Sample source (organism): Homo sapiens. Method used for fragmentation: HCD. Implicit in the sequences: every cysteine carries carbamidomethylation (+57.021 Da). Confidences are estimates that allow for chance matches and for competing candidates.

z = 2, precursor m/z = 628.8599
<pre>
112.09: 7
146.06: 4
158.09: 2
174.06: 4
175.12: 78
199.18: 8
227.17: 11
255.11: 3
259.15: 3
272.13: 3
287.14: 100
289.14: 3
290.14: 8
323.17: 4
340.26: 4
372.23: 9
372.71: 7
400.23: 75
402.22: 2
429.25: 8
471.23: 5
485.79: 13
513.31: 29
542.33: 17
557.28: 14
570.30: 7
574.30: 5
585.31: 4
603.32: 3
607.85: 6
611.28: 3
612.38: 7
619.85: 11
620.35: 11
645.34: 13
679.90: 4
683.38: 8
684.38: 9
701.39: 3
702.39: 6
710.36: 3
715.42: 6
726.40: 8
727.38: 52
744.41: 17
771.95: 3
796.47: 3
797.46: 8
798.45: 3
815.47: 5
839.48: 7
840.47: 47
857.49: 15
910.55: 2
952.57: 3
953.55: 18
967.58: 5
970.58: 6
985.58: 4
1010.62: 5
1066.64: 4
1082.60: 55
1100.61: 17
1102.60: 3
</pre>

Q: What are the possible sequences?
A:
1. [Acetyl]-MLLLVAQRDR (confidence 99%)

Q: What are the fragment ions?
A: 175.12 (y1), 290.14 (y2), 574.30 (y4), 645.34 (y5), 323.17 (y5++), 744.41 (y6), 372.71 (y6++), 857.49 (y7), 429.25 (y7++), 970.58 (y8), 485.79 (y8++), 542.33 (y9++), 174.06 (b1), 287.14 (b2), 400.23 (b3), 513.31 (b4), 612.38 (b5), 967.58 (b8), 1082.60 (b9), 158.09 (y1-NH3), 272.13 (y2-H2O), 557.28 (y4-NH3), 726.40 (y6-H2O), 727.38 (y6-NH3), 839.48 (y7-H2O), 840.47 (y7-NH3), 952.57 (y8-H2O), 953.55 (y8-NH3), 1066.64 (y9-NH3), 146.06 (a1), 259.15 (a2), 372.23 (a3), 619.85 (parent-H2O++), 199.18 (int(LL-CO)), 227.17 (int(LL)), 340.26 (int(LLL)), 471.23 (int(AQRD)), 112.09 (R-NH3 immonium), 620.35 (parent-H2O++ 13C)

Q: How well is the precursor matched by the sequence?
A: The theoretical value, m/z 628.8608, yields a relative error of -1.5 ppm.

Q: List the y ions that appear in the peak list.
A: y1, y2, y4, y5, y6, y7, y8 and y9.

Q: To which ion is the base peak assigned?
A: The peak at m/z 287.14 comes from b2, that is, the first 2 residues (ML), charge 1+.

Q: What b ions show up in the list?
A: b1, b2, b3, b4, b5, b8 and b9.